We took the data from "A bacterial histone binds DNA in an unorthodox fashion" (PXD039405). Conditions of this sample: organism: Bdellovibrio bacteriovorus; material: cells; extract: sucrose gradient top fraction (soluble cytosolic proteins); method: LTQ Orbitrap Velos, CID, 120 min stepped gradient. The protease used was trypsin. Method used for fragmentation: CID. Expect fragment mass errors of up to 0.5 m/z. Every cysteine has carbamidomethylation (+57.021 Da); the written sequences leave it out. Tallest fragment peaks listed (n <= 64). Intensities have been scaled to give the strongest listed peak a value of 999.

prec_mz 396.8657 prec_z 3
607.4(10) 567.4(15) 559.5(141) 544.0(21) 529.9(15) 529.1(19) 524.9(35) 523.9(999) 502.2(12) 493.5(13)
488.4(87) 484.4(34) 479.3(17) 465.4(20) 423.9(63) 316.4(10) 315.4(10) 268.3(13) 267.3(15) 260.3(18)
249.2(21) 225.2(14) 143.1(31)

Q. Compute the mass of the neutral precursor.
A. 1187.575 Da, where the mass equals 3 times (m/z − 1.00728).

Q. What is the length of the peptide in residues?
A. Residue count: 11.

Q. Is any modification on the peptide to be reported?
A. No modifications to list.

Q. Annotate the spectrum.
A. 523.9 is y9^2; 559.5 is y10^2; 488.4 is y8^2; 423.9 is y7^2; 143.1 is b2; 249.2 is b6-H2O^2

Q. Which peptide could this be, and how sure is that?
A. AAAEDGEREIK
Confidence in the match: 0.99

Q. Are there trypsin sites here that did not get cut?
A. 1 missed, following R8.